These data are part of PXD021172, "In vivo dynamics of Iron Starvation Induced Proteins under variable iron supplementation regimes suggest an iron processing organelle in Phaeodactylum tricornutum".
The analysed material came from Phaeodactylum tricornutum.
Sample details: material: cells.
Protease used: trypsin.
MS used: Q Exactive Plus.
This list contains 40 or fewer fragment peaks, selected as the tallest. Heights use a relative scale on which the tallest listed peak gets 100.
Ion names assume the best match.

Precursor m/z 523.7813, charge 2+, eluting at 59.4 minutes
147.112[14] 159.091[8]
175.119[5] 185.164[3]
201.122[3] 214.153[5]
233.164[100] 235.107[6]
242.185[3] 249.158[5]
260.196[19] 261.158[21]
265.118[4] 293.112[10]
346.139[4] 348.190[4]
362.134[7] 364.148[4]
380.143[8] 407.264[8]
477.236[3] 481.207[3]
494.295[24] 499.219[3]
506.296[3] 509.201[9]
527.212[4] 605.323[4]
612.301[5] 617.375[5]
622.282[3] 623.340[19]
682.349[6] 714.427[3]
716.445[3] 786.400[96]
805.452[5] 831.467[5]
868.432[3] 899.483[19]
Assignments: 147.112 [y1 +K]; 260.196 [y2 +L]; 407.264 [y3 +F]; 494.295 [y4 +S]; 623.340 [y5 +E]; 786.400 [y6 +Y]; 899.483 [y7 +L]; 261.158 [b2 +FL]; 242.185 [y2-H2O]; 605.323 [y5-H2O]; 622.282 [b5-H2O]; 233.164 [a2]; 235.107 [int SF]; 265.118 [int YE-CO]; 293.112 [int YE]; 346.139 [int ESF-H2O]; 348.190 [int SFL]; 362.134 [int YES-H2O]; 364.148 [int ESF]; 380.143 [int YES]; 527.212 [int YESF]
Candidate: FLYESFLK [99%]
Modified residues: none
Chemical formula: C53H75N9O13
Calculated monoisotopic mass: 1045.5484 Da
Precursor mass error: -0.4 ppm
Matched intensity: 82%
Bond coverage: 7 of 7
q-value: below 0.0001
Protein: Receptor expression-enhancing protein (PTTT1_LOCUS26660, A0A8J9TNQ9)
Residues whose order the peaks leave open: none